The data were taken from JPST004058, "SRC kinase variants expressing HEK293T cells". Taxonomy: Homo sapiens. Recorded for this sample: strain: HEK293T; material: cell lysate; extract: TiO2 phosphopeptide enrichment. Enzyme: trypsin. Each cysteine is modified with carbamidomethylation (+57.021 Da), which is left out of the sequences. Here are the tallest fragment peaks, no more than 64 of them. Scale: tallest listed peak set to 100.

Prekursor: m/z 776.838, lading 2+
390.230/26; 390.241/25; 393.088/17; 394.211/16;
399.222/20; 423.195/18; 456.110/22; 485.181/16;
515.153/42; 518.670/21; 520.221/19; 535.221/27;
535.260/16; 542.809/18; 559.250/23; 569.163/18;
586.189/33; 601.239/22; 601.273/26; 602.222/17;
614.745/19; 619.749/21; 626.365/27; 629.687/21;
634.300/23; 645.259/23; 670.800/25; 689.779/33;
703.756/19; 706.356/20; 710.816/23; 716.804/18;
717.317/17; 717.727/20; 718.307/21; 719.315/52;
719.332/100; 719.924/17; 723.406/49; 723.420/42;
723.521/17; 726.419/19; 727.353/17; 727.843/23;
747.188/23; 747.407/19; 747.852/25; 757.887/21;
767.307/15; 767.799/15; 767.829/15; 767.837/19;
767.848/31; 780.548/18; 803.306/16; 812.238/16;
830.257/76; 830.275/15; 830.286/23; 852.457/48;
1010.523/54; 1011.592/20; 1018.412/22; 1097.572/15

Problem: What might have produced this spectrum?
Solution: DPY[Phospho]SSAEPHVSGVK
Probability: 95%
Also possible: n/a

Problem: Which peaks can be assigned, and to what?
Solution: 719.33: y13^2, 830.26: b7, 1010.52: y10, 852.46: y8, 515.15: int PY[Phospho]SS, 723.42: y7, 586.19: int PY[Phospho]SSA, 626.37: y6, 390.23: y4, 670.80: y12^2, 710.82: y13-NH3^2, 727.84: prec-H3PO4^2, 456.11: b3, 812.24: b7-H2O, 1097.57: y11, 767.83: prec-H2O^2